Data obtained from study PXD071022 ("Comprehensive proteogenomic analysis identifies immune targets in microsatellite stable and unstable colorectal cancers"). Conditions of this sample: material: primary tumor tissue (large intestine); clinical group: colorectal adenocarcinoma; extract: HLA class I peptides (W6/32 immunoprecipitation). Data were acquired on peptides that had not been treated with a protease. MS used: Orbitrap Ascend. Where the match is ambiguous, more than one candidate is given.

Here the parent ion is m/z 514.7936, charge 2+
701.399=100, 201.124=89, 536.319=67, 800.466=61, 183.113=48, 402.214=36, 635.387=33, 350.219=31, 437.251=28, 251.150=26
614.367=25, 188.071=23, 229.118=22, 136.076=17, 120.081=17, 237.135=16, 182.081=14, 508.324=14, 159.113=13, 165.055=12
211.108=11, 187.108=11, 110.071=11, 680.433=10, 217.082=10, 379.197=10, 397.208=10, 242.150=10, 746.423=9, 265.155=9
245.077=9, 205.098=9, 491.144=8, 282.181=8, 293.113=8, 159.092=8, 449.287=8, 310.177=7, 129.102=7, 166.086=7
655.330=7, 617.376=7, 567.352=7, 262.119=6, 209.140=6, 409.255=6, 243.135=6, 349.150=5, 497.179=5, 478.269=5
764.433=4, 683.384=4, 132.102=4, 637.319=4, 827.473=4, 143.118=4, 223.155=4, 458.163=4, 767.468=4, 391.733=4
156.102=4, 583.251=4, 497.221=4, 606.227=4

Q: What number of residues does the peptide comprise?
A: 9 residues.

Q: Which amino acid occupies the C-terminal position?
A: F, phenylalanine.

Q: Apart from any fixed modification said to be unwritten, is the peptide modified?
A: No, none to report.

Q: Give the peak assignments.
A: 110.071 is imm. H, 120.081 is imm. F, 159.113 is VS-CO internal, 166.086 is y1, 187.108 is VS internal, 201.124 is a2, 209.140 is HV-CO internal, 211.108 is b2-H2O, 223.155 is LH-CO internal, 229.118 is b2, 237.135 is HV internal, 251.150 is LH internal, 265.155 is y2, 310.177 is b3-H2O, 350.219 is VLH internal, 391.733 is y7-H2O++, 397.208 is b4-H2O, 402.214 is y3, 437.251 is SVLH internal, 449.287 is VLHV internal, 614.367 is y5, 683.384 is y6-H2O, 701.399 is y6, 746.423 is b7-H2O, 764.433 is b7, 800.466 is y7

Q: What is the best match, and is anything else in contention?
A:
1. EVVSVLHVF, very strong

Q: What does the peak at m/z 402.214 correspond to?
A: The annotation at m/z 402.214 is y3, which stands for the last 3 residues (HVF), charge 1+.

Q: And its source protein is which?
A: UPF0415 protein C7orf25 (C7orf25, Q9BPX7), residues 84 to 92.

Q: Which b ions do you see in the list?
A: b2 and b7.

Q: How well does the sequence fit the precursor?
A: The m/z should be 514.7924 in theory, so the error is +2.3 ppm.